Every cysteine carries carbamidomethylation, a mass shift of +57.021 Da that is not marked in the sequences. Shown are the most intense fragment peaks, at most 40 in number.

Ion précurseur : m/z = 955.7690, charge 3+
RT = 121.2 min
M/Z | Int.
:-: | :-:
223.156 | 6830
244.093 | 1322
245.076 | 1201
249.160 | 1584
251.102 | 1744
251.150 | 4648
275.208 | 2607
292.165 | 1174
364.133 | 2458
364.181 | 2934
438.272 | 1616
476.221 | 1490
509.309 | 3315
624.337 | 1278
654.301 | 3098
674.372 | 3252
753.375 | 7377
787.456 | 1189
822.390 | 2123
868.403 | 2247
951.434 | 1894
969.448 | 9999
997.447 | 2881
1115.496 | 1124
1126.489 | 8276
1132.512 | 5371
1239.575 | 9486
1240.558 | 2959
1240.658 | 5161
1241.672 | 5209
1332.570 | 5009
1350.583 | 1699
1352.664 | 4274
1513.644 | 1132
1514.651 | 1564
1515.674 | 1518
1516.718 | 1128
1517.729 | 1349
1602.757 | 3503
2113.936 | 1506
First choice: HIMGTNVSEYMSYLLEEDEDAYKK
Estimated confidence: 99%
Other contenders: nothing close
Elemental formula: C125H189N29O44S2
Calculated mass: 2864.2885 Da
Mass error: -1.1 ppm
Intensity explained: 77%
Bond coverage: 16 of 23
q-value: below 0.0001
Observed mass: 2864.285 Da
Stretches of unproven order: H1-I2, M3-N6, S8-E9, D18-E19
Matched peaks:
223.156  a2
245.076  ED internal
251.102  SY internal
251.150  b2
275.208  y2
292.165  YK internal
364.181  b3-H2O
438.272  y3
476.221  b9-H2O++
509.309  y4
624.337  y5
654.301  b6
753.375  b7
822.390  b8-H2O
868.403  y7
951.434  b9-H2O
969.448  b9
997.447  y8
1126.489  y9
1132.512  b10
1239.575  y10
1332.570  b12-H2O
1350.583  b12
1352.664  y11
1513.644  b13
1514.651  b13 M+1
1602.757  y13

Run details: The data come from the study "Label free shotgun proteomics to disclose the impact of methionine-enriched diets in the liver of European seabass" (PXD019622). Taxonomy: Dicentrarchus labrax. Sample details: material: liver; time: 85 days of feeding. Proteins were cut into peptides with trypsin. Run on Q Exactive.